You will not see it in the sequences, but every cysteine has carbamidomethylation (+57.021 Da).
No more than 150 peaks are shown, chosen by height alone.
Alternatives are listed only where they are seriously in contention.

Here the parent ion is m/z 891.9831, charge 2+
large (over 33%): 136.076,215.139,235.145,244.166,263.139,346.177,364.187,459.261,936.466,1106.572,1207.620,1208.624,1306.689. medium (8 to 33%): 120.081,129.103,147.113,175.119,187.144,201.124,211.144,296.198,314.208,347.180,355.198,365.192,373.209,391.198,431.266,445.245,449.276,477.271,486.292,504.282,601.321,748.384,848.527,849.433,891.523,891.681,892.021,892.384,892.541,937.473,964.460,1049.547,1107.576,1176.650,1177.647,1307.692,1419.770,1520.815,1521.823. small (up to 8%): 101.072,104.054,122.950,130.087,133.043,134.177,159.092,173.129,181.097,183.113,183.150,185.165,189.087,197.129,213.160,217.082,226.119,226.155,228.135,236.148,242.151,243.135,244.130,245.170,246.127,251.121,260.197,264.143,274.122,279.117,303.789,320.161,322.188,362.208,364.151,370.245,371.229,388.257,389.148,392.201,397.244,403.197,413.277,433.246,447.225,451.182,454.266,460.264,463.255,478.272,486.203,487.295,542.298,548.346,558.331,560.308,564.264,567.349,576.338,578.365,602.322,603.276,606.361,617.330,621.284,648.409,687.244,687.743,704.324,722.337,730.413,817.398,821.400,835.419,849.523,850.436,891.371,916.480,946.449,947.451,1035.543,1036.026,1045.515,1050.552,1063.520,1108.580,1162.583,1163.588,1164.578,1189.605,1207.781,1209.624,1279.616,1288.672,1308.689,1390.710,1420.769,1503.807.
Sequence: YVTIVTGLSTFDIEPK, secure, 99%
PTMs: none | Molecular formula: C83H131N17O26 | Precursor mass error: +3.7 ppm | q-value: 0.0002 | Precursor neutral mass: 1781.952 Da
Fragment ions: y11 1207.620, b3-H2O 346.177, b3 364.187, b2 263.139, a2 235.145, y10 1106.572, y12 1306.689, y2 244.166, y11 iso1 1208.624, imm(Y) 136.076, y8 936.466, b4-H2O 459.261, internal TI 215.139, internal TI-CO 187.144, y12 iso1 1307.692, y3-H2O 355.198, y10 iso1 1107.576, y4 486.292, internal VTI 314.208, b4 477.271, y14 1520.815, y8 iso1 937.473, y1-H2O 129.103, y13 1419.770, y9 1049.547, a4 449.276, imm(F) 120.081, y5 601.321, y3 373.209, internal VT 201.124, y1 147.113, y7 849.433, y14 iso1 1521.823, b3-H2O iso1 347.180, internal VTI-H2O 296.198, y6 748.384, b3 iso1 365.192, y13 iso1 1420.769, b5-H2O 558.331, b2 iso1 264.143, y2-H2O 226.155, y11-H2O 1189.605, b5 576.338, y9 iso1 1050.552, internal STFD 451.182, y11 iso2 1209.624, internal IV-CO 185.165, a2 iso1 236.148, y12 iso2 1308.689, y1-NH3 130.087, y7 iso1 850.436, y12-H2O 1288.672, internal IVTG 371.229, a5 548.346, y4 iso1 487.295, internal TI-H2O 197.129, b4-H2O iso1 460.264, internal VT-CO 173.129, internal IE 243.135, internal IV 213.160, y10 iso2 1108.580, y2 iso1 245.170, internal VTIV 413.277, internal VT-H2O 183.113, y5 iso1 602.322, b4 iso1 478.272, internal ST 189.087, internal TFD 364.151, y14-NH3 1503.807

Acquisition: In terms of species, the sample is from Actinia fragacea. Protease used: trypsin. These are HCD spectra acquired on Q Exactive HF.